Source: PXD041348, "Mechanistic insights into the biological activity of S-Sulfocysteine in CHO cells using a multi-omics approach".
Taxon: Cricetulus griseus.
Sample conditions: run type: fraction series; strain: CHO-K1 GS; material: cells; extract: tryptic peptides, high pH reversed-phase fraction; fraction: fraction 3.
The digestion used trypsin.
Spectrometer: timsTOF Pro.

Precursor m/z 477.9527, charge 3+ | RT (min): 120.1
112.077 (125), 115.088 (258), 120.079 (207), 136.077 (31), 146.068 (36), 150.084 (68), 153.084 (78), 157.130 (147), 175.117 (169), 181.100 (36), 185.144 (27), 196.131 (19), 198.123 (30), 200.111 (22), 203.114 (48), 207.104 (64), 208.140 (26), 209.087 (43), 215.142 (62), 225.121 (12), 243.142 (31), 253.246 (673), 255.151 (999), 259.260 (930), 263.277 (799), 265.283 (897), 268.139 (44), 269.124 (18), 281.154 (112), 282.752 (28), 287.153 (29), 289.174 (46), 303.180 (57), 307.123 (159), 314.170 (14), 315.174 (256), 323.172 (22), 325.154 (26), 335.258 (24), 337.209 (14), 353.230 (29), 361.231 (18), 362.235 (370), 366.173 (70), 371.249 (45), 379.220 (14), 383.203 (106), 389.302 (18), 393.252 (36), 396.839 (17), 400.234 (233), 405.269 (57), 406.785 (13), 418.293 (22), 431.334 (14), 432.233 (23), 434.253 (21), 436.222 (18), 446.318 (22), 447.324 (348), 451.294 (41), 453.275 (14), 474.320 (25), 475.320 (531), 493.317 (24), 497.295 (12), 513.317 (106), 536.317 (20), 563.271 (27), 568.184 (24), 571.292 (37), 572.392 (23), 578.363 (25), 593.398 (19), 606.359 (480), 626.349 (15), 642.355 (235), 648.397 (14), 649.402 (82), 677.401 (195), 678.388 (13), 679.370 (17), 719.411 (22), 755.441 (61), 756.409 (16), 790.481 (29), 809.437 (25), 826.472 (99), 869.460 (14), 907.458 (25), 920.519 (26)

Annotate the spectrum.
475.32 (b2); 606.36 (b3); 362.24 (b1); 447.32 (a2); 642.36 (y5); 400.23 (y3); 677.40 (b4); 175.12 (y1); 513.32 (y4); 383.20 (y3-NH3); 826.47 (y7); 649.40 (a4); 755.44 (y6); 303.18 (y2); 790.48 (b5); 578.36 (a3); 809.44 (y7-NH3); 314.17 (internal-ALE)

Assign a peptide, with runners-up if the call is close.
1. [+304.2071]-GLMALELPQR	highly likely, 90%

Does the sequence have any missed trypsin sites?
None.